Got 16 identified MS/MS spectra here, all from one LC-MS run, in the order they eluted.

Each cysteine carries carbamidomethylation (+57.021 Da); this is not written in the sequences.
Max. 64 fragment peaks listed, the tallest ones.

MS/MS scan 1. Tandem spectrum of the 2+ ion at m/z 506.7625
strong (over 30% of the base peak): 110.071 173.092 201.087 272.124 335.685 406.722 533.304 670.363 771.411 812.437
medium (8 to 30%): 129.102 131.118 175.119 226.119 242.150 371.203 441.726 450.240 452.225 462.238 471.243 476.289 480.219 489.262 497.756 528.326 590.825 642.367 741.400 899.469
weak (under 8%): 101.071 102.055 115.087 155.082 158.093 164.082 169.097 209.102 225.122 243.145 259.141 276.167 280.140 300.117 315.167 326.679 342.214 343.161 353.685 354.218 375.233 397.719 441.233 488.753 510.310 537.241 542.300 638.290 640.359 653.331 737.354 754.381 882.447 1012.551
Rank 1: AEAAGPGAAAAR [0.90]
Precursor error: +0.7 ppm; Cleavages seen: 5 of 11; Measured neutral mass: 1011.510 Da
Peak annotations:
| m/z | ion |
|---|---|
| 102.055 | immonium E |
| 155.082 | internal-GP |
| 158.093 | y1-NH3 |
| 173.092 | a2 |
| 175.119 | y1 |
| 201.087 | b2 |
| 226.119 | internal-AGP |
| 272.124 | b3 |
| 315.167 | a4 |
| 335.685 | y8(2+) |
| 343.161 | b4 |
| 371.203 | y9(2+) |
| 406.722 | y10(2+) |
| 462.238 | y11-H2O(2+) |
| 471.243 | y11(2+) |
| 497.756 | precursor-H2O(2+) |
| 653.331 | y8-NH3 |
| 670.363 | y8 |
| 741.400 | y9 |
| 812.437 | y10 |

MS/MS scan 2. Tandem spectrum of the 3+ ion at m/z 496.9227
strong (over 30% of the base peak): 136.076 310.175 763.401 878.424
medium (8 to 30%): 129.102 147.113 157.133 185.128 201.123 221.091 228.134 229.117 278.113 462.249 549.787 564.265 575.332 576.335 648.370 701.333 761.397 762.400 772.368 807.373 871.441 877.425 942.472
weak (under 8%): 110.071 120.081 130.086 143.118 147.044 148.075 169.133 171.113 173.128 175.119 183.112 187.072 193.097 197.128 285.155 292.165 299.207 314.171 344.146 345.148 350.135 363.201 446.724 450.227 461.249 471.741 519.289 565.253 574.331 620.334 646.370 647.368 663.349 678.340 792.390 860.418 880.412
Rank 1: YGGLGVAVAHNTSSR [0.99]
Precursor error: -1.2 ppm; Cleavages seen: 10 of 14; Measured neutral mass: 1487.746 Da
Peak annotations:
| m/z | ion |
|---|---|
| 110.071 | immonium H |
| 136.076 | immonium Y |
| 175.119 | y1 |
| 193.097 | a2 |
| 221.091 | b2 |
| 228.134 | internal-GGL |
| 278.113 | b3 |
| 285.155 | internal-GGLG |
| 450.227 | y4 |
| 471.741 | y9(2+) |
| 549.787 | y11(2+) |
| 663.349 | y14(2+) |
| 701.333 | y6 |
| 772.368 | y7 |
| 871.441 | y8 |
| 942.472 | y9 |

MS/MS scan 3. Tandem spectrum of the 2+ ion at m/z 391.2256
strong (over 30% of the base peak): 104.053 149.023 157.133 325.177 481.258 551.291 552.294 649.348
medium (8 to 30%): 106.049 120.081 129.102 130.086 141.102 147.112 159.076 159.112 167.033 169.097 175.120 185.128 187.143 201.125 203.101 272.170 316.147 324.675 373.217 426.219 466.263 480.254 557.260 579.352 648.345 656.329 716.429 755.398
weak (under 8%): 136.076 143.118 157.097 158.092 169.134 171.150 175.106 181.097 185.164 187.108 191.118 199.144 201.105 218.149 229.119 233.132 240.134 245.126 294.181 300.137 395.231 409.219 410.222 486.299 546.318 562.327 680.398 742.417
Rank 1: TTIATFK [0.90]
Precursor error: -1.9 ppm; Cleavages seen: 6 of 6; Measured neutral mass: 780.437 Da
Peak annotations:
| m/z | ion |
|---|---|
| 120.081 | immonium F |
| 129.102 | y1-H2O |
| 130.086 | y1-NH3 |
| 147.112 | y1 |
| 175.106 | a2 |
| 203.101 | b2 |
| 294.181 | y2 |
| 395.231 | y3 |
| 466.263 | y4 |
| 562.327 | y5-NH3 |
| 579.352 | y5 |
| 680.398 | y6 |
Likely also present: MPAAFSR/2 at m/z 390.20, with y1 175.120, b3 300.137, y3 409.219, y4 480.254, y5 551.291, y6 648.345

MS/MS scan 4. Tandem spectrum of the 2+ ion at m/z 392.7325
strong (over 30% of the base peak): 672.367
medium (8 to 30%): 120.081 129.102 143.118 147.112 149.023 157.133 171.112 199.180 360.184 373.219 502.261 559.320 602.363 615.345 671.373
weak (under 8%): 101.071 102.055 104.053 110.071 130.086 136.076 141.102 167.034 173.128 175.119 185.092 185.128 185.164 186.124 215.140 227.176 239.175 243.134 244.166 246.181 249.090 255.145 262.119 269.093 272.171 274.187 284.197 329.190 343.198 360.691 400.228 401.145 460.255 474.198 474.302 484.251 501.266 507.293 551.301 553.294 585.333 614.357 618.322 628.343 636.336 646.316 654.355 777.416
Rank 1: IGLADAPK [0.95]
Precursor error: +1.8 ppm; Cleavages seen: 5 of 7; Measured neutral mass: 783.450 Da
Peak annotations:
| m/z | ion |
|---|---|
| 129.102 | y1-H2O |
| 130.086 | y1-NH3 |
| 143.118 | a2 |
| 147.112 | y1 |
| 171.112 | b2 |
| 244.166 | y2 |
| 284.197 | b3 |
| 501.266 | y5 |
| 614.357 | y6 |
| 671.373 | y7 |
Likely also present: IGLETPR/2 at m/z 393.23, with y1 175.119, y2 272.171, y3 373.219, y4 502.261, y5 615.345, y6 672.367

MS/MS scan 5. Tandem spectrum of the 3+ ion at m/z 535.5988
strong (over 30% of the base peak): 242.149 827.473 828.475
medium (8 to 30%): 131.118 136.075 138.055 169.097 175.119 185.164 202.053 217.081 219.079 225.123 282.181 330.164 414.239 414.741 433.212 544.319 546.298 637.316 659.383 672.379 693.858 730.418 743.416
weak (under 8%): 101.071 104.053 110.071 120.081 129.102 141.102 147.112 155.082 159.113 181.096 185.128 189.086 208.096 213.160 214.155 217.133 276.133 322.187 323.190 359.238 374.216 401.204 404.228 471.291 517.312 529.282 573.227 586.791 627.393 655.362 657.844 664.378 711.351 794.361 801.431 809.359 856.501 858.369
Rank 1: AM(ox)ITDAQGHFITQR [0.90]
Precursor error: -1.9 ppm; Cleavages seen: 9 of 13; Measured neutral mass: 1603.775 Da
Peak annotations:
| m/z | ion |
|---|---|
| 101.071 | immonium Q |
| 104.053 | immonium M |
| 110.071 | immonium H |
| 120.081 | immonium F |
| 155.082 | b2-CH4SO |
| 175.119 | y1 |
| 219.079 | b2 |
| 404.228 | y3 |
| 433.212 | b4 |
| 517.312 | y4 |
| 529.282 | y9(2+) |
| 586.791 | y10(2+) |
| 637.316 | y11(2+) |
| 664.378 | y5 |
| 693.858 | y12(2+) |
| 801.431 | y6 |

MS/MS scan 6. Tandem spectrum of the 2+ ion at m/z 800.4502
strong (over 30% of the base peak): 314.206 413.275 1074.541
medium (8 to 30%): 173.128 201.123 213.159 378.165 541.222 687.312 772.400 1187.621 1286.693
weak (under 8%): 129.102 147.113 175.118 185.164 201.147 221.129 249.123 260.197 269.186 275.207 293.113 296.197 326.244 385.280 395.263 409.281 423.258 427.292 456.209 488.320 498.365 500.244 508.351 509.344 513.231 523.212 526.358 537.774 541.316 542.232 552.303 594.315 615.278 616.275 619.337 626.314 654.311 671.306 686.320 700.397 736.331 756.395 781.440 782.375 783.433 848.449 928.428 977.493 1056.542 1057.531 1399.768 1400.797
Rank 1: TVIVIPETQSQEKK [0.99]
Precursor error: -1.3 ppm; Cleavages seen: 9 of 13; Measured neutral mass: 1598.886 Da
Peak annotations:
| m/z | ion |
|---|---|
| 129.102 | y1-H2O |
| 147.113 | y1 |
| 173.128 | a2 |
| 185.164 | internal-VI-CO |
| 201.123 | b2 |
| 213.159 | internal-VI |
| 275.207 | y2 |
| 296.197 | b3-H2O |
| 314.206 | b3 |
| 326.244 | internal-IVI |
| 385.280 | a4 |
| 395.263 | b4-H2O |
| 413.275 | b4 |
| 456.209 | internal-PETQ |
| 498.365 | a5 |
| 508.351 | b5-H2O |
| 526.358 | b5 |
| 537.774 | y9(2+) |
| 594.315 | y10(2+) |
| 619.337 | y5 |
| 700.397 | y12(2+) |
| 848.449 | y7 |
| 977.493 | y8 |
| 1074.541 | y9 |
| 1187.621 | y10 |
| 1286.693 | y11 |
| 1399.768 | y12 |

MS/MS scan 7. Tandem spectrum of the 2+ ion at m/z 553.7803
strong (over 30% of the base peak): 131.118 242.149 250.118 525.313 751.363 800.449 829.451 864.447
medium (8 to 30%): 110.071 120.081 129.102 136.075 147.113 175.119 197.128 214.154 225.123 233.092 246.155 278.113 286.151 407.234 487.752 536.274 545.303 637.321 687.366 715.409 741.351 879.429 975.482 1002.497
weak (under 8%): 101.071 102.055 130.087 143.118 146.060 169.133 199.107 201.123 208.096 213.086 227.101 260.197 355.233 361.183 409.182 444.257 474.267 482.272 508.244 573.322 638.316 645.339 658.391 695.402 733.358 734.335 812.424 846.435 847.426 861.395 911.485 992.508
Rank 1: NYNGLALDAR [0.99]
Precursor error: -5.0 ppm; Cleavages seen: 9 of 9; Measured neutral mass: 1105.546 Da
Peak annotations:
| m/z | ion |
|---|---|
| 136.075 | immonium Y |
| 175.119 | y1 |
| 246.155 | y2 |
| 250.118 | a2 |
| 278.113 | b2 |
| 361.183 | y3 |
| 474.267 | y4 |
| 487.752 | y9-H2O(2+) |
| 545.303 | y5 |
| 658.391 | y6 |
| 715.409 | y7 |
| 812.424 | y8-NH3 |
| 829.451 | y8 |
| 975.482 | y9-NH3 |
| 992.508 | y9 |
Likely also present: LQINTEM(ox)LK/2 at m/z 553.30, with y1 147.113, b2 242.149, y2 260.197, b3 355.233, y3 407.234, y4 536.274, y5 637.321, y6 751.363, y7 864.447

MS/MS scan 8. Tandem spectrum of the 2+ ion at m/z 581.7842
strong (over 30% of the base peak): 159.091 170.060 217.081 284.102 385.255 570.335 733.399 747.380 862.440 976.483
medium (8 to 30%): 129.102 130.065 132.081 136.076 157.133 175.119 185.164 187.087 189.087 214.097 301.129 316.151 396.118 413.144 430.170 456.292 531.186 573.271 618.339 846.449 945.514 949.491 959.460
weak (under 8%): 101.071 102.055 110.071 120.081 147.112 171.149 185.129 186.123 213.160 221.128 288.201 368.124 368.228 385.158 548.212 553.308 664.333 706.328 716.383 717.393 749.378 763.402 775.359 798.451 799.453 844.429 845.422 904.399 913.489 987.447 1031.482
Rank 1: WNEYNAPLR [0.99]
Precursor error: -2.5 ppm; Cleavages seen: 8 of 8; Measured neutral mass: 1161.554 Da
Peak annotations:
| m/z | ion |
|---|---|
| 102.055 | immonium E |
| 136.076 | immonium Y |
| 159.091 | immonium W |
| 175.119 | y1 |
| 284.102 | b2-NH3 |
| 288.201 | y2 |
| 301.129 | b2 |
| 368.228 | y3-NH3 |
| 385.255 | y3 |
| 413.144 | b3-NH3 |
| 430.170 | b3 |
| 456.292 | y4 |
| 553.308 | y5-NH3 |
| 570.335 | y5 |
| 573.271 | precursor-NH3(2+) |
| 733.399 | y6 |
| 844.429 | y7-H2O |
| 845.422 | y7-NH3 |
| 862.440 | y7 |
| 959.460 | y8-NH3 |
| 976.483 | y8 |
Likely also present: SEVVEGCIIR/2 at m/z 581.30, with b2 217.081, b3 316.151, y5 618.339, y6 747.380, y7 846.449, y8 945.514

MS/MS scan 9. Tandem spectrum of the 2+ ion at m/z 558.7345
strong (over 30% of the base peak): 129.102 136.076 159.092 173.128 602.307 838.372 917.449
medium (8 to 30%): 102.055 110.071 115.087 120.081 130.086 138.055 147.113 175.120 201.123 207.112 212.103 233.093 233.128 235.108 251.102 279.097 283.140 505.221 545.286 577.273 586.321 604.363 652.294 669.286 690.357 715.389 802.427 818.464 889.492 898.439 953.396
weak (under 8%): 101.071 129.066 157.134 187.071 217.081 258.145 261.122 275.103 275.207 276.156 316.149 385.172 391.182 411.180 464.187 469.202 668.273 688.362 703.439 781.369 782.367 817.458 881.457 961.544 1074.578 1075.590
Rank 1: YDWFNDEK [0.99]
Precursor error: -1.4 ppm; Cleavages seen: 7 of 7; Measured neutral mass: 1115.454 Da
Peak annotations:
| m/z | ion |
|---|---|
| 102.055 | immonium E |
| 120.081 | immonium F |
| 129.102 | y1-H2O |
| 130.086 | y1-NH3 |
| 136.076 | immonium Y |
| 147.113 | y1 |
| 159.092 | immonium W |
| 251.102 | a2 |
| 258.145 | y2-H2O |
| 276.156 | y2 |
| 279.097 | b2 |
| 391.182 | y3 |
| 411.180 | y6-NH3(2+) |
| 505.221 | y4 |
| 652.294 | y5 |
| 838.372 | y6 |
| 953.396 | y7 |

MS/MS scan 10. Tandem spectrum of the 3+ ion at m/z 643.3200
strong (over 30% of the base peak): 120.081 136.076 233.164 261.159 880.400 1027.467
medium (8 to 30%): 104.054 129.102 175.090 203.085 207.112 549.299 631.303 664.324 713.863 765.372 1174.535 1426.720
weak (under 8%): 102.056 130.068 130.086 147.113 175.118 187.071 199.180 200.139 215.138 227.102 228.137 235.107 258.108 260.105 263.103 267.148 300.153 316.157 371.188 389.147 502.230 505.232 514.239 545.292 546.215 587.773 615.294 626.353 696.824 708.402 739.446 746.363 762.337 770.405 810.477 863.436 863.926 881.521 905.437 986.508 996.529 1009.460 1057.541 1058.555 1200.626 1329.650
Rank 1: MAGELPEGFDAAISTYKK [0.99]
Precursor error: -0.8 ppm; Cleavages seen: 11 of 17; Measured neutral mass: 1926.938 Da
Peak annotations:
| m/z | ion |
|---|---|
| 102.056 | immonium E |
| 104.054 | immonium M |
| 120.081 | immonium F |
| 129.102 | y1-H2O |
| 130.086 | y1-NH3 |
| 136.076 | immonium Y |
| 147.113 | y1 |
| 175.090 | a2 |
| 203.085 | b2 |
| 258.108 | internal-AGE |
| 260.105 | b3 |
| 261.159 | y4-H2O(2+) |
| 300.153 | internal-GEL |
| 389.147 | b4 |
| 502.230 | b5 |
| 546.215 | internal-PEGFD |
| 626.353 | y5 |
| 713.863 | y13(2+) |
| 770.405 | y14(2+) |
| 810.477 | y7 |
| 863.436 | y16(2+) |
| 881.521 | y8 |
| 996.529 | y9 |
| 1200.626 | y11 |
| 1329.650 | y12 |
| 1426.720 | y13 |
Likely also present: IFFDTDSSSIR/2 at m/z 644.31, with y1 175.118, y5 549.299, y6 664.324, y7 765.372, y8 880.400, y9 1027.467, y10 1174.535

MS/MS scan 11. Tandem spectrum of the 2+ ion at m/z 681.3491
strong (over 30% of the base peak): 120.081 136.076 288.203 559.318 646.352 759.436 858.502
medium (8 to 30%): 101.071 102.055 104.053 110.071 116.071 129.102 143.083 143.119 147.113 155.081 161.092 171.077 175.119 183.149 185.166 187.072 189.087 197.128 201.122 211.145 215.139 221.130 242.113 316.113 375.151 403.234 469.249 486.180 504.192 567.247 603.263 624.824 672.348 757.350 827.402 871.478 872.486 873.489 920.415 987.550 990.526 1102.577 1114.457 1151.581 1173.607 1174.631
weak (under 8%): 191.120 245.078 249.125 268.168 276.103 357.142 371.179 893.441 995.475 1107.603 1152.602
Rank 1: STADEVLSGVDLR [0.99]
Precursor error: +0.2 ppm; Cleavages seen: 10 of 12; Measured neutral mass: 1360.684 Da
Peak annotations:
| m/z | ion |
|---|---|
| 102.055 | immonium E |
| 161.092 | a2 |
| 171.077 | b2-H2O |
| 175.119 | y1 |
| 187.072 | internal-AD |
| 189.087 | b2 |
| 201.122 | internal-LS |
| 242.113 | b3-H2O |
| 245.078 | internal-DE |
| 288.203 | y2 |
| 316.113 | internal-ADE |
| 357.142 | b4-H2O |
| 375.151 | b4 |
| 403.234 | y3 |
| 486.180 | b5-H2O |
| 504.192 | b5 |
| 559.318 | y5 |
| 603.263 | b6 |
| 646.352 | y6 |
| 672.348 | precursor-H2O(2+) |
| 759.436 | y7 |
| 858.502 | y8 |
| 987.550 | y9 |
| 1102.577 | y10 |
| 1173.607 | y11 |

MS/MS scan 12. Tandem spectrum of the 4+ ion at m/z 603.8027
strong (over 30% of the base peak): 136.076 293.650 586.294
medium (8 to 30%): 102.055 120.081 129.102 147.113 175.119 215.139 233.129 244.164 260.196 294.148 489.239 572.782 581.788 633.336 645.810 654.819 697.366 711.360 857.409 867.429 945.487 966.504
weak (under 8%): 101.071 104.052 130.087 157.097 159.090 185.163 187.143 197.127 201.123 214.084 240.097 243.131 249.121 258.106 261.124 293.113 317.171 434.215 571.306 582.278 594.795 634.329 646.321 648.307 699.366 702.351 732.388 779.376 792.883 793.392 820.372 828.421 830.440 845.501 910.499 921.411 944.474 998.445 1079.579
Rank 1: EQADKVWHLSNIYEIPGQER [0.90]
Precursor error: -2.2 ppm; Cleavages seen: 8 of 19; Measured neutral mass: 2411.182 Da
Peak annotations:
| m/z | ion |
|---|---|
| 101.071 | immonium Q |
| 102.055 | a1 |
| 136.076 | immonium Y |
| 159.090 | immonium W |
| 175.119 | y1 |
| 201.123 | internal-LS |
| 215.139 | internal-EI-CO |
| 240.097 | b2-H2O |
| 243.131 | internal-EI |
| 258.106 | b2 |
| 293.113 | internal-YE |
| 293.650 | y5(2+) |
| 489.239 | y4 |
| 586.294 | y5 |
| 645.810 | b11-H2O(2+) |
| 654.819 | b11(2+) |
| 702.351 | b12-H2O(2+) |
| 711.360 | b12(2+) |
| 792.883 | b13(2+) |
| 828.421 | y7 |
| 857.409 | b7 |
Likely also present: AVRPADQEVLVPVFDR/3 at m/z 604.33, with y5 633.336, b8 867.429, b9 966.504, b10 1079.579

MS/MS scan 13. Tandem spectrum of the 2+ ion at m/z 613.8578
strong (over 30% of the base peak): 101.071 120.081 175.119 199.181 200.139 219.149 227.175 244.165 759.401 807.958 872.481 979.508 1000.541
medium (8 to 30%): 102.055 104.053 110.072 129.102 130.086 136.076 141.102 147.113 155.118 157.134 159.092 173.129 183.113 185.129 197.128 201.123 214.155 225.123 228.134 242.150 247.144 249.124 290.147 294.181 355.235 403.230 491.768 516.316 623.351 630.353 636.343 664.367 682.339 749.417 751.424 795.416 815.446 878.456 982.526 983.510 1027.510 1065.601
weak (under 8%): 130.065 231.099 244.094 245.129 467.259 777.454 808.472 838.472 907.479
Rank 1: LLQIENLLDR [0.99]
Precursor error: -1.6 ppm; Cleavages seen: 8 of 9; Measured neutral mass: 1225.701 Da
Peak annotations:
| m/z | ion |
|---|---|
| 101.071 | immonium Q |
| 102.055 | immonium E |
| 175.119 | y1 |
| 199.181 | a2 |
| 227.175 | b2 |
| 290.147 | y2 |
| 355.235 | b3 |
| 403.230 | y3 |
| 491.768 | y8-H2O(2+) |
| 516.316 | y4 |
| 630.353 | y5 |
| 759.401 | y6 |
| 872.481 | y7 |
| 982.526 | y8-H2O |
| 983.510 | y8-NH3 |
| 1000.541 | y8 |

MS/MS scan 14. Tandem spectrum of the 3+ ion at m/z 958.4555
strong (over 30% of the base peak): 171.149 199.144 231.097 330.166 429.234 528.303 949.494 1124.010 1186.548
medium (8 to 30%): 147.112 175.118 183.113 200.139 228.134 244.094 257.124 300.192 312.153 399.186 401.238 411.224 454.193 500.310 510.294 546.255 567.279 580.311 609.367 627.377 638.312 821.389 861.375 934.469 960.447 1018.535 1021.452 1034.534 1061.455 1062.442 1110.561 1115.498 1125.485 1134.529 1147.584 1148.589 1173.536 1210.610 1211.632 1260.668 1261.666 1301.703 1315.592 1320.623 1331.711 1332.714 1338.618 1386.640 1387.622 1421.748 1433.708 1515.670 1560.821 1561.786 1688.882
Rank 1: VVTEVVPVSDFWEAEPEHQDYLER [0.99]
Precursor error: -3.8 ppm; Cleavages seen: 12 of 23; Measured neutral mass: 2872.345 Da
Peak annotations:
| m/z | ion |
|---|---|
| 171.149 | a2 |
| 175.118 | y1 |
| 199.144 | b2 |
| 231.097 | internal-TE |
| 244.094 | internal-QD |
| 300.192 | b3 |
| 312.153 | internal-VTE-H2O |
| 330.166 | internal-VTE |
| 399.186 | internal-PVSD |
| 401.238 | a4 |
| 411.224 | b4-H2O |
| 429.234 | b4 |
| 500.310 | a5 |
| 510.294 | b5-H2O |
| 528.303 | b5 |
| 546.255 | internal-PVSDF |
| 580.311 | y4 |
| 627.377 | b6 |
| 960.447 | y7 |
| 1115.498 | y18-NH3(2+) |
| 1124.010 | y18(2+) |
| 1173.536 | y19(2+) |
| 1186.548 | y9 |
| 1315.592 | y10 |
| 1386.640 | y11 |
| 1515.670 | y12 |
Likely also present: QVGADLALNVLSEDTIEK/2 at m/z 958.00, with y1 147.112, b2 228.134, y7 821.389, y8 934.469, y10 1147.584, y11 1260.668, y12 1331.711

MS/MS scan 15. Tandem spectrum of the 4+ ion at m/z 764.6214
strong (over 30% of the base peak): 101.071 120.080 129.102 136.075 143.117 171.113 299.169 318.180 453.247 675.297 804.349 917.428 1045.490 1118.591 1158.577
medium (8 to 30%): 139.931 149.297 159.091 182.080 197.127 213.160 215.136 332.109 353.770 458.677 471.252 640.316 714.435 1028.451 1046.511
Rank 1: AVQTAPAAPMTAIDEMADLLQLEEENQR [0.90]
Precursor error: -2.4 ppm; Cleavages seen: 8 of 27; Measured neutral mass: 3054.456 Da
Peak annotations:
| m/z | ion |
|---|---|
| 101.071 | immonium Q |
| 143.117 | a2 |
| 171.113 | b2 |
| 299.169 | b3 |
| 453.247 | b5-H2O |
| 471.252 | b5 |
| 675.297 | y5 |
| 804.349 | y6 |
| 917.428 | y7 |
| 1028.451 | y8-NH3 |
| 1045.490 | y8 |
| 1158.577 | y9 |

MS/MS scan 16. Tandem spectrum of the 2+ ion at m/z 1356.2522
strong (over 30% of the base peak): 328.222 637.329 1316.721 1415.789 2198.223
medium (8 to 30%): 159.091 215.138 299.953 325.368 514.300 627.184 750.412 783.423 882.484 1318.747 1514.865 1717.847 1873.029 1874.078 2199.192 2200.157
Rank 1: TILWPVEGTSLVVPVDLAALPTYTR [0.90]
Precursor error: -1.7 ppm; Cleavages seen: 9 of 24; Measured neutral mass: 2710.490 Da
Peak annotations:
| m/z | ion |
|---|---|
| 159.091 | immonium W |
| 215.138 | b2 |
| 328.222 | b3 |
| 514.300 | b4 |
| 637.329 | y5 |
| 750.412 | y6 |
| 1316.721 | y12 |
| 1415.789 | y13 |
| 1514.865 | y14 |
| 1873.029 | y18 |
| 2198.223 | y21 |

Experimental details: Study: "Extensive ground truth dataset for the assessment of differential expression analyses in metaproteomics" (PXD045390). Proteins were proteolysed with trypsin. Instrument: Orbitrap Exploris 480; fragmentation: HCD.